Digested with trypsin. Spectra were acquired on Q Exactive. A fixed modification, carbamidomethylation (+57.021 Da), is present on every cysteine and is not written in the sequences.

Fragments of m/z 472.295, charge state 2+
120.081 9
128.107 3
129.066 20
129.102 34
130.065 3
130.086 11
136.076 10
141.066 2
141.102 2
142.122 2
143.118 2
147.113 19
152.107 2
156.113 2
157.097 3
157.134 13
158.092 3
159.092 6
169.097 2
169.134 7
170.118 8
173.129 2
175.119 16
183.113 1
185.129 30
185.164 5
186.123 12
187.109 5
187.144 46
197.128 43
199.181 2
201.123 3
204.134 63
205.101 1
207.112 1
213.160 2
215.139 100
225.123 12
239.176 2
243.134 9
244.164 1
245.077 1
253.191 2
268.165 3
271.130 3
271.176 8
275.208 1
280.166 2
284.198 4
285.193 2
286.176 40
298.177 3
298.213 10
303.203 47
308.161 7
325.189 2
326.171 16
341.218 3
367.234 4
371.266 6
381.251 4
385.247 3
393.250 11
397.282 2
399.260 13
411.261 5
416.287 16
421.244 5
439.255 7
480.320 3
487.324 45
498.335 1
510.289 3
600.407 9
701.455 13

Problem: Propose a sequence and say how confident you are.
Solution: EITIALVGK
Confidence: 0.99

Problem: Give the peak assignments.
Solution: 129.102 y1-H2O, 130.086 y1-NH3, 147.113 y1, 157.097 internal VG, 157.134 internal IA-CO, 185.129 internal IA, 185.164 internal LV-CO, 186.123 y2-H2O, 187.109 y2-NH3, 204.134 y2, 213.160 internal LV, 215.139 a2, 225.123 b2-H2O, 243.134 b2, 244.164 y5^2, 284.198 internal ALV, 285.193 y3-H2O, 286.176 y3-NH3, 298.213 internal IAL, 303.203 y3, 326.171 b3-H2O, 341.218 internal ALVG, 397.282 internal IALV, 399.260 y4-NH3, 416.287 y4, 439.255 b4-H2O, 487.324 y5, 510.289 b5-H2O, 600.407 y6, 701.455 y7

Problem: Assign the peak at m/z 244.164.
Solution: m/z 244.164: y5^2, the last 5 residues (ALVGK), charge 2+.

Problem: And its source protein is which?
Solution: CTP synthase (pyrG, Q73J84), residues 291 to 299.